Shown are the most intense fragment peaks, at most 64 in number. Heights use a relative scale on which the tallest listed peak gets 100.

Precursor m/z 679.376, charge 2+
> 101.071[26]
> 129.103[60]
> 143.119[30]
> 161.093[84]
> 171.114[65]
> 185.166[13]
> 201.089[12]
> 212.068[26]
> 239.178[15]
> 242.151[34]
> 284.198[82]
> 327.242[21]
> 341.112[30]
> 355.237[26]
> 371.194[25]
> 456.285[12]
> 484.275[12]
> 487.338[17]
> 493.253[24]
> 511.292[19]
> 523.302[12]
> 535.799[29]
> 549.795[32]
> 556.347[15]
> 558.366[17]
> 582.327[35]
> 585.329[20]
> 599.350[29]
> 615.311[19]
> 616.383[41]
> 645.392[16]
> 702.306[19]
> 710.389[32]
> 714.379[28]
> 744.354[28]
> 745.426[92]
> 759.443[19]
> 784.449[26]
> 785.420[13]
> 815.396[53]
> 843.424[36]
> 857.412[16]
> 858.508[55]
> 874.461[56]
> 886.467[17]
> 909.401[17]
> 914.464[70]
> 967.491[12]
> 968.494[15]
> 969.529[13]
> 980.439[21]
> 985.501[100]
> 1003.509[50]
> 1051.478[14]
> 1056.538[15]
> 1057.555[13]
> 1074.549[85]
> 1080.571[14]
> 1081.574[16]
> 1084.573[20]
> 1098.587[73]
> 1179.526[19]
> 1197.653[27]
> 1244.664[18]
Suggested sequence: LGIAEDNSGKLVAA
Assignment confidence: very high, 99%
Monoisotopic mass: 1356.7249 Da
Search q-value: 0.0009
Observed mass: 1356.737 Da
Order not shown by the fragments: none
Interpreted peaks: 161.093 = y2; 558.366 = y6; 645.392 = y7; 759.443 = y8; 874.461 = y9; 1003.509 = y10; 1074.549 = y11; 1244.664 = y13; 171.114 = b2; 284.198 = b3; 355.237 = b4; 484.275 = b5; 857.412 = b9; 985.501 = b10; 493.253 = b10++; 1098.587 = b11; 549.795 = b11++; 1197.653 = b12; 242.151 = y3-H2O; 1056.538 = y11-H2O; 967.491 = b10-H2O; 1080.571 = b11-H2O; 143.119 = a2; 327.242 = a4; 456.285 = a5; 201.089 = int AE; 371.194 = int GIAE; 968.494 = b10-H2O M+1; 1081.574 = b11-H2O M+1

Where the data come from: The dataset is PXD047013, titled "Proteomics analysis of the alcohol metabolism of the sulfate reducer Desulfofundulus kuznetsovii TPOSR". In terms of species, the sample is from Desulfofundulus sp. TPOSR. Conditions of this sample: strain: TPOSR (DSM 110707); genome: GCF_011393055.1; material: cells; treatment: methanol (20 mM) as electron donor; time: mid-exponential phase. The protease used was trypsin. Data were collected with HCD fragmentation on Orbitrap Exploris 480.